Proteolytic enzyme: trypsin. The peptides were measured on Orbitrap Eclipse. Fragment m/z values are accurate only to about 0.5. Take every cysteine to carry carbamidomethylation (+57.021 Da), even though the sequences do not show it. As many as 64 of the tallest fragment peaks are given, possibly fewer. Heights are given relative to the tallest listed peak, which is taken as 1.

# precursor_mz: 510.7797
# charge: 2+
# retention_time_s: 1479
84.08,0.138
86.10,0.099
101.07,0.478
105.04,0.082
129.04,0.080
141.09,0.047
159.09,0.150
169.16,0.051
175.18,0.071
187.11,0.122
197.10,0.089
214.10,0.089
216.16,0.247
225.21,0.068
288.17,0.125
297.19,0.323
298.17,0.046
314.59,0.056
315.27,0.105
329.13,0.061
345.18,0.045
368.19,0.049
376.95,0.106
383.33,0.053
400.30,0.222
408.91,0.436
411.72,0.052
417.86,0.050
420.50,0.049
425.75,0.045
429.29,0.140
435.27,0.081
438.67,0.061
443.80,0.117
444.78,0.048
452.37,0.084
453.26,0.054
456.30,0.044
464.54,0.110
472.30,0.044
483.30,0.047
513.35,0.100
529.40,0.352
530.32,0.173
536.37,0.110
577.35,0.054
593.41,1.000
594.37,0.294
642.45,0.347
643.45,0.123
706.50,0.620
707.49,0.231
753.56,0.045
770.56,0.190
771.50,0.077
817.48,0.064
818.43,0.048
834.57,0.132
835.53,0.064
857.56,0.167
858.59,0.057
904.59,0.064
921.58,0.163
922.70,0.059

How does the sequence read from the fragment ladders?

A precursor at m/z 510.7797 with charge 2+ means a neutral mass of 1019.545 Da.

y ladder as read from the C-terminus, with water plus a proton (19.018) as the base:
y1 175.18: +156.16 = R
y3 435.27: +260.09 = a gap that could be E + M, or F + L/I, or L/I + M(+15.99), or P + Y
y4 536.37: +101.10 = T
y5 593.41: +57.04 = G
y6 706.50: +113.09 = L/I
y7 834.57: +128.07 = K/Q
y8 921.58: +87.01 = S
What is left from the last y ion to MH+: 98.97 = V

b ions, from the N-terminus, starting at a proton (1.007):
b 187.11: +186.10 = a gap that could be W, or A + D, or E + G, or S + V
b 315.27: +128.16 = K/Q

Combined: VS(K/Q)LGT<260.09>R. These steps give only the mass of each gap. Any L could be I.

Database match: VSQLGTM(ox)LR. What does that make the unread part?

260.09 Da is M(ox)L, whose residues add up to 260.119.
Peptide mass: 1019.543 Da (calculated).

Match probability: 99%
Ions assigned: 86.10 imm L/I; 159.09 a2; 169.16 b2-H2O; 175.18 y1; 187.11 b2; 297.19 b3-H2O or y5++; 315.27 b3; 400.30 a4; 408.91 y7-H2O++; 417.86 y7++; 435.27 y3; 452.37 y8-H2O++; 536.37 y4; 593.41 y5; 594.37 y5 isotope; 706.50 y6; 707.49 y6 isotope; 817.48 y7-NH3; 834.57 y7; 835.53 y7 isotope; 904.59 y8-NH3; 921.58 y8; 922.70 y8 isotope